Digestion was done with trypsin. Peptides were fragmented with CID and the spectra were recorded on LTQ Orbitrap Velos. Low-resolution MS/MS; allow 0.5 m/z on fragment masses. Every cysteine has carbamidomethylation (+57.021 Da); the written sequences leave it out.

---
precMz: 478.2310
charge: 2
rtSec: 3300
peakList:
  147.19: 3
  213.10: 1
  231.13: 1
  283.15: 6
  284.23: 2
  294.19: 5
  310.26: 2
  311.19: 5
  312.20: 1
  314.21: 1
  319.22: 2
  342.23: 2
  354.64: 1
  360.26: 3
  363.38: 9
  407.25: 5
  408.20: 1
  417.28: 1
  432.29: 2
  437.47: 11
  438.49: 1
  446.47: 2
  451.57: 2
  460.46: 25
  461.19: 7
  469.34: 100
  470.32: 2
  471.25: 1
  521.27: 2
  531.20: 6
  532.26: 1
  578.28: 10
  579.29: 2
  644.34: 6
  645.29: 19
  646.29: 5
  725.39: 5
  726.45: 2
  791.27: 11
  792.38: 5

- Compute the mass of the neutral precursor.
  954.447 Da, where the mass equals 2 times (m/z − 1.00728).

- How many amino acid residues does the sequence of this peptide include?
  The peptide has 8 residues.

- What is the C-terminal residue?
  Lysine (K).

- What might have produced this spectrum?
  ETFGNIM(ox)K
Confidence: 0.99

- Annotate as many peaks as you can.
  147.19 y1+
294.19 y2+
407.25 y3+
578.28 y5+
725.39 y6+
363.38 y6++
360.26 b3-H2O+
531.20 b5-H2O+
644.34 b6-H2O+
645.29 b6-NH3+
791.27 b7-H2O+
469.34 parent-H2O++
408.20 y3+ M+1
579.29 y5+ M+1
646.29 b6-NH3+ M+1
726.45 y6+ M+1

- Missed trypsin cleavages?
  Missed sites: 0.

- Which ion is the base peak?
  The peak at m/z 469.34 is the ion parent-H2O++, which here means the whole peptide after loss of water.